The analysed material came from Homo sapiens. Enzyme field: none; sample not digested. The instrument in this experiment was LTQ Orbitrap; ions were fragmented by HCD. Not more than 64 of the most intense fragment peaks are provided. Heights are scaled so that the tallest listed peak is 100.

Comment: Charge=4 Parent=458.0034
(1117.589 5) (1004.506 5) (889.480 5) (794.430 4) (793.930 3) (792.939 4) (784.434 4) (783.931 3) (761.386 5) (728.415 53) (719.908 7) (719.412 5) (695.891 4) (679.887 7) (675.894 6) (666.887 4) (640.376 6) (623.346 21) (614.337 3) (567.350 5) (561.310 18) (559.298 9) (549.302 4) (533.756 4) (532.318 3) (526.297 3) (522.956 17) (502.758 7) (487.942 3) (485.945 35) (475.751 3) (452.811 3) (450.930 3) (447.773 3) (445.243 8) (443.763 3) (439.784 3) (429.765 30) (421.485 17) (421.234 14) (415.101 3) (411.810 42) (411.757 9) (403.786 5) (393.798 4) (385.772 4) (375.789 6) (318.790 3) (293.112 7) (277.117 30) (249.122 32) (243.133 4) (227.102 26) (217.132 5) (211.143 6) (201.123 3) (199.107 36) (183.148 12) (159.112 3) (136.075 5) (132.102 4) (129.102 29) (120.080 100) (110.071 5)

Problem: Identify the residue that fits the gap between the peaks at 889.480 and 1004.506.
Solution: The gap is 115.026, which matches aspartate (D), residue mass 115.027.

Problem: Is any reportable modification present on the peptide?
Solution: None to report.

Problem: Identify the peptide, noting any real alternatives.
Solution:
#1 FPEPIKLDKNDRAKAS - 99%

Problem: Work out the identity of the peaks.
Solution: 120.080 -> immonium F, 183.148 -> internal-PI-CO, 199.107 -> internal-PE-CO, 211.143 -> internal-PI, 217.132 -> a2, 227.102 -> internal-PE, 421.234 -> y15⁴⁺, 421.485 -> y15⁴⁺ 13C, 445.243 -> y8²⁺, 485.945 -> y13³⁺, 502.758 -> y9²⁺, 526.297 -> b9-NH3²⁺, 532.318 -> y5, 559.298 -> y10²⁺, 561.310 -> y15³⁺, 567.350 -> internal-PIKLD, 614.337 -> y11-H2O²⁺, 623.346 -> y11²⁺, 679.887 -> y12²⁺, 719.412 -> y13-H2O²⁺, 719.908 -> y13-NH3²⁺, 728.415 -> y13²⁺, 761.386 -> y7, 783.931 -> y14-H2O²⁺, 784.434 -> y14-H2O²⁺ 13C, 792.939 -> y14²⁺, 889.480 -> y8, 1004.506 -> y9, 1117.589 -> y10